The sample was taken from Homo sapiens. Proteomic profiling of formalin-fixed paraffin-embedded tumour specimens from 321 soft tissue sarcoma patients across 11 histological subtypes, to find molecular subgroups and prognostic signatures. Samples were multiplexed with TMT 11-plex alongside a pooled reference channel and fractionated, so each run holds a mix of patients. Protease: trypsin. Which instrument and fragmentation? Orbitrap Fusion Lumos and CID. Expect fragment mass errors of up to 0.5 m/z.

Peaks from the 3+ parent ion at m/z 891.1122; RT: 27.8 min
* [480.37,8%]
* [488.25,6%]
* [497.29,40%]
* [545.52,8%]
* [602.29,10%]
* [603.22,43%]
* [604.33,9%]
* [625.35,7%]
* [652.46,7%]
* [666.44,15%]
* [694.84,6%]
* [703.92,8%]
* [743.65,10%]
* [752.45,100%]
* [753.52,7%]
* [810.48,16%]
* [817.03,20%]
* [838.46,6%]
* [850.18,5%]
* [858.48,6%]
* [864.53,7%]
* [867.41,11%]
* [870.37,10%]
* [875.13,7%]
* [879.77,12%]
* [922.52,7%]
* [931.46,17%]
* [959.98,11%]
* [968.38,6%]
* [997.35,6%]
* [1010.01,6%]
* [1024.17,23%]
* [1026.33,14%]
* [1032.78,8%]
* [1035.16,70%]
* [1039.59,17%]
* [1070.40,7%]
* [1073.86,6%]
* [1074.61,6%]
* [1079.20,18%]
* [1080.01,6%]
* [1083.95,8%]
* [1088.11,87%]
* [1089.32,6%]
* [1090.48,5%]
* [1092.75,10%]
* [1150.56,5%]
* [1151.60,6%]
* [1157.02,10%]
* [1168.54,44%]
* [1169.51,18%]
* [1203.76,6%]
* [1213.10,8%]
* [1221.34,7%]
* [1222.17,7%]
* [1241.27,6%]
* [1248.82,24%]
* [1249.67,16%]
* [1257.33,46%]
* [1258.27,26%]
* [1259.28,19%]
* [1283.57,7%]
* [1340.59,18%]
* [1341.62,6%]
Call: [TMT6plex]-EEDK[TMT6plex]ENQGDETQGQQPPQR - 99%
Elemental formula: C103[13C]8H177N31[15N]2O43; Calculated mass: 2670.2887 Da; Mass error: +9.7 ppm; Cleavages seen: 14 of 18; From protein: Y-box-binding protein 1 (YBX1, P67809); Residues: 261-279; Taxon: Homo sapiens; Neutral mass: 2670.315 Da; Peptide ends: one end was not made by the enzyme
Assignments: b2 (488.25); y4 (497.29); b5(2+) (545.52); b6(2+) (602.29); b3 (603.22); b3 M+1 (604.33); y5 (625.35); b7(2+) (666.44); b8(2+) (694.84); b9(2+) (752.45); y7 (810.48); b10(2+) (817.03); b11-H2O(2+) (858.48); b11(2+) (867.41); b12-H2O(2+) (922.52); b12(2+) (931.46); b13(2+) (959.98); b14(2+) (1024.17); y16(2+) (1035.16); y9 (1039.59); b15-H2O(2+) (1079.20); b15(2+) (1088.11); y17(2+) (1092.75); y10-H2O (1150.56); y18(2+) (1157.02); y10 (1168.54); y10 M+1 (1169.51); b6 (1203.76); y11 (1283.57); y12 (1340.59); y12 M+1 (1341.62)